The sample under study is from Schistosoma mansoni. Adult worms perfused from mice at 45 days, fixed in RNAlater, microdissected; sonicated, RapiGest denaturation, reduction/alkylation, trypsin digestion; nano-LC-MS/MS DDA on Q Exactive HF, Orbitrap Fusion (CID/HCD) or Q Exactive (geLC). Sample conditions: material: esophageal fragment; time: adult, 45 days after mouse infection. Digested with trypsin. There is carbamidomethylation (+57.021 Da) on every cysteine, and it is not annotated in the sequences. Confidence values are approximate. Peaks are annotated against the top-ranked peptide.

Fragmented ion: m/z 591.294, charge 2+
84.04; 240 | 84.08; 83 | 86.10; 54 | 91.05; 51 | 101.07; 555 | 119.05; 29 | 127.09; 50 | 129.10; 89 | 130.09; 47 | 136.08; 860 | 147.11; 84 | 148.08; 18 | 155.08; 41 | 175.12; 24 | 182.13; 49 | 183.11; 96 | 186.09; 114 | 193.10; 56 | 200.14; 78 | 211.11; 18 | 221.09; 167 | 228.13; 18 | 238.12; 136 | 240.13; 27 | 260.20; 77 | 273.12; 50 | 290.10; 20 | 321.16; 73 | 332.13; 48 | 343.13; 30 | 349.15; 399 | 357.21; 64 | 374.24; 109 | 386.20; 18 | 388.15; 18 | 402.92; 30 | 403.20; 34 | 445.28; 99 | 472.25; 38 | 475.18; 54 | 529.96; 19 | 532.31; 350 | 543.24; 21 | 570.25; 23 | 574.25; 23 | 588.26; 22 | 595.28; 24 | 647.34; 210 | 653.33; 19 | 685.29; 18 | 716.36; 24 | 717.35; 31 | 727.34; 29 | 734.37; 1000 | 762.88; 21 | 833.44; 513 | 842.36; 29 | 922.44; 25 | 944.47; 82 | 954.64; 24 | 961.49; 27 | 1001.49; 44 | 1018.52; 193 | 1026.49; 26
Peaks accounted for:
147.11: y1
260.20: y2
374.24: y3
445.28: y4
532.31: y5
647.34: y6
734.37: y7
833.44: y8
961.49: y9
1018.52: y10
221.09: b2
349.15: b3
129.10: y1-H2O
130.09: y1-NH3
357.21: y3-NH3
716.36: y7-H2O
944.47: y9-NH3
472.25: y9-H2O++
1001.49: y10-NH3
332.13: b3-NH3
193.10: a2
321.16: a3
186.09: internal-GQ
200.14: internal-QV-CO
228.13: internal-QV
273.12: internal-SAN
290.10: internal-SDS
386.20: internal-SANL
388.15: internal-DSAN
84.04: imm. Q-NH3
84.08: imm. K-NH3
86.10: imm. L/I
101.07: imm. Q
136.08: imm. Y
Assignment: YGQVSDSANLK
ID confidence: 99%
Mods: none | Calculated monoisotopic mass: 1180.5724 Da | Backbone bonds with an ion: 10 of 10 | Taxon: Schistosoma mansoni | Observed mass: 1180.573 Da | Residues the ladder does not order: none